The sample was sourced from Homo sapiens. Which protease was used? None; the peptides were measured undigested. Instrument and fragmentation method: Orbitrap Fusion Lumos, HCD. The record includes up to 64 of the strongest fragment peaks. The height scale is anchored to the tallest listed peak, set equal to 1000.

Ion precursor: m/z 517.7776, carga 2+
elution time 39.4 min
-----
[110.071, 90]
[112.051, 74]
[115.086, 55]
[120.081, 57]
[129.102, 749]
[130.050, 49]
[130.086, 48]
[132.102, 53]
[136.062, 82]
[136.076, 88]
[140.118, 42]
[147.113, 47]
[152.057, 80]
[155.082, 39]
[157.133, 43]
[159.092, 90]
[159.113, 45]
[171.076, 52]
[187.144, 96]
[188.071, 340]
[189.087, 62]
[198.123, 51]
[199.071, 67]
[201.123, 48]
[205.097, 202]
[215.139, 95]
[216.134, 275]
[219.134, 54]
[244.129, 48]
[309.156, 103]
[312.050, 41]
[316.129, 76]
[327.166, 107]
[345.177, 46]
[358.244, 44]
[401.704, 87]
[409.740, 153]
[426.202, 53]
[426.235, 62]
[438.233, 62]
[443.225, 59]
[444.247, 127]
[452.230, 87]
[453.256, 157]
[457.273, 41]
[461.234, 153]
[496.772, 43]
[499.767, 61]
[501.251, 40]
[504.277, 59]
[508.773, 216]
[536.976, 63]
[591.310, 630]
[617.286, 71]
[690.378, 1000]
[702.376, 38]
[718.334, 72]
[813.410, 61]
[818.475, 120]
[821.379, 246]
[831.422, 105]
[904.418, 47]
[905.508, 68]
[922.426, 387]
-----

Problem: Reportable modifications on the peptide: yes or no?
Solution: Yes, the peptide is modified: acetylation on the N-terminus.

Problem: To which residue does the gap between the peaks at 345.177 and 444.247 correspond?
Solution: gap=99.070; residue=valine (V); residue mass=99.068

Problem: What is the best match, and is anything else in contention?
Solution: {"[Acetyl]-SSKVSRDTL": "high, 99%"}

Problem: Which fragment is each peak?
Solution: 690.378 y(6), 591.310 y(5), 216.134 int(SK), 508.773 precursor-H2O²⁺, 453.256 y(8)²⁺, 409.740 y(7)²⁺, 444.247 b(4), 818.475 y(7), 327.166 b(3)-H2O, 215.139 y(2)-H2O, 452.230 b(8)²⁺, 401.704 b(7)²⁺, 905.508 y(8), 199.071 b(2)-H2O, 426.235 b(4)-H2O, 189.087 a(2), 443.225 b(8)-H2O²⁺, 504.277 y(4), 132.102 y(1), 198.123 int(SK-H2O), 130.050 b(1), 244.129 y(4)-NH3²⁺, 345.177 b(3)

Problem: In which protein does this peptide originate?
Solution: Large ribosomal subunit protein uL1 (RPL10A, P62906), residues 2 to 10.

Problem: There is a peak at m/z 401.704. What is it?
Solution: The m/z 401.704 peak is b(7)²⁺, meaning the first 7 residues (SSKVSRD), charge 2+.

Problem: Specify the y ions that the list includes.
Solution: y1, y4, y5, y6, y7 and y8.